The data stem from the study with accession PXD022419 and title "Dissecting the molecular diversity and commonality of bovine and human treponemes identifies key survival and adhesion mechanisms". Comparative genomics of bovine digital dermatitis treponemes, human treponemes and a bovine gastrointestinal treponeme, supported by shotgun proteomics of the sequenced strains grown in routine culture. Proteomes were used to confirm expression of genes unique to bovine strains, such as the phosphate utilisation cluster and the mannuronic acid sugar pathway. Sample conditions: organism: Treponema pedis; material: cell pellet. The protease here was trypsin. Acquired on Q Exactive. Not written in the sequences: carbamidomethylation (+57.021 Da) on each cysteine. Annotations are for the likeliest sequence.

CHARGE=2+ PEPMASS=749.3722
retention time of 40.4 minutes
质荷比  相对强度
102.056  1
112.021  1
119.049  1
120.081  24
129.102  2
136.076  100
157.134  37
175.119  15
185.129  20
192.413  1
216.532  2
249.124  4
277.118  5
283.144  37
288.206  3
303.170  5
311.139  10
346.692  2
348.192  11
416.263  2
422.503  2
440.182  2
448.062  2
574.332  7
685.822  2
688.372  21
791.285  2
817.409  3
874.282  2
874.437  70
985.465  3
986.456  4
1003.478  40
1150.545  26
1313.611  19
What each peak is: [(175.119, "y1 +R"), (288.206, "y2 +I"), (416.263, "y3 +Q"), (574.332, "y5 +GT"), (688.372, "y6 +N"), (817.409, "y7 +E"), (874.437, "y8 +G"), (1003.478, "y9 +E"), (1150.545, "y10 +F"), (1313.611, "y11 +Y"), (185.129, "b2 +AI"), (348.192, "b3 +Y"), (985.465, "y9-H2O"), (986.456, "y9-NH3"), (157.134, "a2"), (249.124, "internal FE-CO"), (277.118, "internal FE"), (283.144, "internal YF-CO"), (311.139, "internal YF"), (440.182, "internal YFE"), (102.056, "Imm-E"), (120.081, "Imm-F"), (136.076, "Imm-Y")]
Sequences that fit:
1) AIYFEGENGTQIR [0.99]
Elemental formula: C66H100N18O22
Error: +2.6 ppm
Bonds covered: 10 of 12
From protein: Elongation factor G (fusA-2, S6A423)
Order taken from the database: A1-I2, G9-T10